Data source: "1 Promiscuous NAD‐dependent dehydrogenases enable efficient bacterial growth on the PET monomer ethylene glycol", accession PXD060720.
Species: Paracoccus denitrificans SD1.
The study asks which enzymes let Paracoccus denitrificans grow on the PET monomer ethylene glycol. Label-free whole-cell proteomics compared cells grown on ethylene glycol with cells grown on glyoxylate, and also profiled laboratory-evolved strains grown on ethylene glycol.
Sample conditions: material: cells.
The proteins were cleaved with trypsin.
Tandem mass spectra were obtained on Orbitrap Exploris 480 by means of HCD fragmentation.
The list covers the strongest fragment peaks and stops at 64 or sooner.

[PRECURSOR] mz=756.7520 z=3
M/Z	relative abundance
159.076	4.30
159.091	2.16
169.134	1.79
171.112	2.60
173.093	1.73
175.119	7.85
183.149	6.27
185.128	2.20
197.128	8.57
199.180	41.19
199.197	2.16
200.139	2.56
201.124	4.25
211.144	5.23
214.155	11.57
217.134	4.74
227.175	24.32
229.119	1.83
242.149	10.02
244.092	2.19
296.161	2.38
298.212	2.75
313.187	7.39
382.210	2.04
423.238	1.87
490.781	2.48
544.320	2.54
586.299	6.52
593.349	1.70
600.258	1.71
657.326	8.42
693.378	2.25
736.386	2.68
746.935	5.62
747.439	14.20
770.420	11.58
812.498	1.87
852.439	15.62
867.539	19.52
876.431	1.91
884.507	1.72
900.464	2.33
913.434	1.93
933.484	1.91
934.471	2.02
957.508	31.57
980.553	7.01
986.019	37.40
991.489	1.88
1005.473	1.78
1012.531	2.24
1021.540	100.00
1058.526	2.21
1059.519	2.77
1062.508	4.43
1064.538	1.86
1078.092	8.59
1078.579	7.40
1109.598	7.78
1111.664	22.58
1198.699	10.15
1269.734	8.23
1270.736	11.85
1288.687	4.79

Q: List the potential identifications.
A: LLAGPLPRPEDEPLLAYFTR
Probability: 99%

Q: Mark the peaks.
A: 175.119 y1; 183.149 internal-PL-CO; 185.128 internal-LA; 199.180 a2; 211.144 internal-PL; 227.175 b2; 242.149 internal-LAG; 298.212 b3; 423.238 y3; 490.781 y8++; 586.299 y4; 693.378 b13++; 770.420 y6; 852.439 y14++; 900.464 y15-NH3++; 957.508 y16++; 980.553 y8; 986.019 y17++; 1012.531 y18-H2O++; 1021.540 y18++; 1109.598 y9; 1288.687 b12

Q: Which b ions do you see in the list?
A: b2, b3, b12 and b13.